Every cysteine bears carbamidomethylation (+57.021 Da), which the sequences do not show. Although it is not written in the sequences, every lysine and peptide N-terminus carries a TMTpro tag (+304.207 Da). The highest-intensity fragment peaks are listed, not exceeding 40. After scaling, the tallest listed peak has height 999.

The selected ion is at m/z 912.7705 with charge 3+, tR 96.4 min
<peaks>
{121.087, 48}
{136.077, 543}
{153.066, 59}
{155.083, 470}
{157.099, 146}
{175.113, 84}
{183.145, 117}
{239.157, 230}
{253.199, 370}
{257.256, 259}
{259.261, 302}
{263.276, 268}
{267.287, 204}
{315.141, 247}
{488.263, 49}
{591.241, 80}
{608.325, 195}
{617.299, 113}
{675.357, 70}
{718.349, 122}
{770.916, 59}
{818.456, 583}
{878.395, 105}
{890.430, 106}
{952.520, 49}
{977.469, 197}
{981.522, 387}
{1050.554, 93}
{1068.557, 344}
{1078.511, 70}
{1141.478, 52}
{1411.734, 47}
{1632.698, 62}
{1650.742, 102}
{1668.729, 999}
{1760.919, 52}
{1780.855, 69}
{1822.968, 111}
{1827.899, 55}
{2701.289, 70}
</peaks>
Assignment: ESSPLYSPGFSDSTSATTENAAGR, very likely
PTMs: only the fixed ones
Mass error: +1.8 ppm
Bond coverage: 10 of 23
Precursor neutral mass: 2735.290 Da
Marked peaks:
y5 488.263
y6 617.299
y7 718.349
y9 890.430
y10 977.469
y11 1078.511
y17 1668.729
y18²⁺ 878.395
b3 608.325
b5 818.456
b6 981.522
b7 1068.557
y17-H2O 1650.742
b7-H2O 1050.554
int PG 155.083
int PGFSDS 591.241
immonium Y 136.077

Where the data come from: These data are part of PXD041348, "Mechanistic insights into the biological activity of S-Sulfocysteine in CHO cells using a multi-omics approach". In terms of species, the sample is from Cricetulus griseus. Sample conditions: run type: fraction series; strain: CHO-K1 GS; material: cells; extract: tryptic peptides, high pH reversed-phase fraction; fraction: fraction 1. Peptides were generated by digestion with trypsin. Instrument | timsTOF Pro.